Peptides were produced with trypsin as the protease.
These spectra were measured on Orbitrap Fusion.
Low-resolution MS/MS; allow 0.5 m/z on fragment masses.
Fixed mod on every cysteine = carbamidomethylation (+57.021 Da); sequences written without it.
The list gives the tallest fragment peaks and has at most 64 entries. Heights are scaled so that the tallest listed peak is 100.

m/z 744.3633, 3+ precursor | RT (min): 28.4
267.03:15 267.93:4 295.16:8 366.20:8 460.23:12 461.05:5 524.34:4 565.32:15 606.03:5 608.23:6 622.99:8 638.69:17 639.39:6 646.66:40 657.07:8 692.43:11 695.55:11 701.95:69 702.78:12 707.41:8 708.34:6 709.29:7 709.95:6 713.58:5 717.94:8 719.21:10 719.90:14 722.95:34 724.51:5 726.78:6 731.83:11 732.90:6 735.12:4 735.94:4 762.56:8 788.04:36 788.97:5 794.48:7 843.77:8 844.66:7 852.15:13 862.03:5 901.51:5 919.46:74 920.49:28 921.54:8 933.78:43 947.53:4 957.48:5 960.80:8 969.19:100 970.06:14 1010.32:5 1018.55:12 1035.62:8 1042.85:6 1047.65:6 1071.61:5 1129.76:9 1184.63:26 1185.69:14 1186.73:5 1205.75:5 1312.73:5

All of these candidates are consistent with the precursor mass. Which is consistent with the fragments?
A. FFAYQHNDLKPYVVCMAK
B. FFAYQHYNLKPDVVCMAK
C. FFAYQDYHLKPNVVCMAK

Answer: B, FFAYQHYNLKPDVVCMAK.

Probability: 0.99
Matched peaks: 608.23 is y5, 707.41 is y6, 919.46 is y8, 460.23 is y8 2+, 1047.65 is y9, 524.34 is y9 2+, 719.21 is y12 2+, 788.04 is y13 2+, 852.15 is y14 2+, 933.78 is y15 2+, 622.99 is y15 3+, 969.19 is y16 2+, 646.66 is y16 3+, 695.55 is y17 3+, 295.16 is b2, 366.20 is b3, 794.48 is b6, 957.48 is b7, 1071.61 is b8, 1184.63 is b9, 1312.73 is b10, 862.03 is b14 2+, 901.51 is y8-H2O, 639.39 is b5-H2O, 267.03 is a2, 920.49 is y8 isotope, 1185.69 is b9 isotope